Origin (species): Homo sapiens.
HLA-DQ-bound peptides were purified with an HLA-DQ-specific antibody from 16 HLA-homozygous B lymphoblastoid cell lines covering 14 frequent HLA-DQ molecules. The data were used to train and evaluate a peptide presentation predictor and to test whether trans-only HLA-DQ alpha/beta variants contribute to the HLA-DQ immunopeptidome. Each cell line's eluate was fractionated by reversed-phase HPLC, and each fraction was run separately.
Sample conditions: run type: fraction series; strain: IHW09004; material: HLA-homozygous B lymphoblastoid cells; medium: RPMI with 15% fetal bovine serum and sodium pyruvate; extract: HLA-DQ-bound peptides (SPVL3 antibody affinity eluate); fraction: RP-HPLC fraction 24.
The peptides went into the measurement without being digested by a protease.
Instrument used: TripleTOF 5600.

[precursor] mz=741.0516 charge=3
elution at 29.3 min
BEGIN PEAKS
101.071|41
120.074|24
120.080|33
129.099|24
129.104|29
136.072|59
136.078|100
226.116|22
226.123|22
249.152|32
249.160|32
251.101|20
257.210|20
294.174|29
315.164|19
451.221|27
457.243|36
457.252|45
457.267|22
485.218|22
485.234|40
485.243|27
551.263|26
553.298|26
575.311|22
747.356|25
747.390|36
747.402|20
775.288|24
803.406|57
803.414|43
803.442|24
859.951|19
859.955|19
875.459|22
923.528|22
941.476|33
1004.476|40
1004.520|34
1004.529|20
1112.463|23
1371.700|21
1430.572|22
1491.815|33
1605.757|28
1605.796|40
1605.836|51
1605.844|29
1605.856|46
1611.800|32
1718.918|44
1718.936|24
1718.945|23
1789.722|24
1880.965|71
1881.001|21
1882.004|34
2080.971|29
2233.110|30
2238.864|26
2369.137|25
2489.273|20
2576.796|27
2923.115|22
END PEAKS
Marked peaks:
101.071  Q immonium
120.080  F immonium
136.078  Y immonium
315.164  int EKG
457.252  int KGDR
485.243  b4-H2O
575.311  y5
747.356  y7
803.414  y15^2+
859.955  y16^2+
875.459  y8
941.476  y17^2+
1004.520  y9
1491.815  y13
1605.836  y15
1718.918  y16
1882.004  y17
Best candidate: EPIYLGGVFQLEKGDRLSAE [90%]
Modifications: none; Bond coverage: 8 of 19; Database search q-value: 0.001; From protein: Tumor necrosis factor (TNF, P01375); Location: 192-211; Species: Homo sapiens; Observed mass: 2220.133 Da; Residues the ladder does not order: E1-I3, V8-L11, G14-D15, R16-E20